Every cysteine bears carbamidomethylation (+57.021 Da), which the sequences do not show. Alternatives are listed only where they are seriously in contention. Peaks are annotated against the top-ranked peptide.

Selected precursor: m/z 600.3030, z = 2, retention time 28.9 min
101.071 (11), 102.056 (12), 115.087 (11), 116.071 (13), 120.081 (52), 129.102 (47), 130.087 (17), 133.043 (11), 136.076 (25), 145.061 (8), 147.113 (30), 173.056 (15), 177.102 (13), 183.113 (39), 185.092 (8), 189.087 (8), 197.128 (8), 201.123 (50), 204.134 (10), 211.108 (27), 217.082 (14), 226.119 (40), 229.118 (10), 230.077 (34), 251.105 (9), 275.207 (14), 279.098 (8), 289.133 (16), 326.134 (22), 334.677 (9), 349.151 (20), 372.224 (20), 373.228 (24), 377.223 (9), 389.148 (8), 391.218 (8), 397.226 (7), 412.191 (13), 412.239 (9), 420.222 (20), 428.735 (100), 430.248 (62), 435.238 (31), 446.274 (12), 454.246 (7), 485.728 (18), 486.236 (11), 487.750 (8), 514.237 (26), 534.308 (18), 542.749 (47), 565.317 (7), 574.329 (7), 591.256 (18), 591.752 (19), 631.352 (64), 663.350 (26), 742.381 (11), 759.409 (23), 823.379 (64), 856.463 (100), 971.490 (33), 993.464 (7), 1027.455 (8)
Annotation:
m/z 446.27: y4
m/z 574.33: y5 +Q
m/z 631.35: y6 +G
m/z 759.41: y7 +Q
m/z 856.46: y8 +P
m/z 428.74: y8²⁺
m/z 971.49: y9 +D
m/z 229.12: b2 +EV
m/z 742.38: y7-NH3
m/z 420.22: y8-NH3²⁺
m/z 211.11: b2-H2O
m/z 326.13: b3-H2O
m/z 102.06: a1
m/z 201.12: a2
m/z 101.07: imm Q
Top hit: EVDPQGQRTIG
ID confidence: 99%
Elemental formula: C49H82N16O19; Precursor mass error: -2.3 ppm; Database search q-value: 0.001; From protein: Dynamin-1 (DNM1, Q05193); Taxon: Homo sapiens

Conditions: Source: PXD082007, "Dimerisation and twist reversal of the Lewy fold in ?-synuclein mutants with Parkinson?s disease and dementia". Source organism: Homo sapiens. Conditions of this sample: material: brain; extract: sarkosyl-insoluble fraction; method: label-free LC-MS/MS, Q Exactive Plus. Proteins were digested with trypsin. Dissociation method: HCD.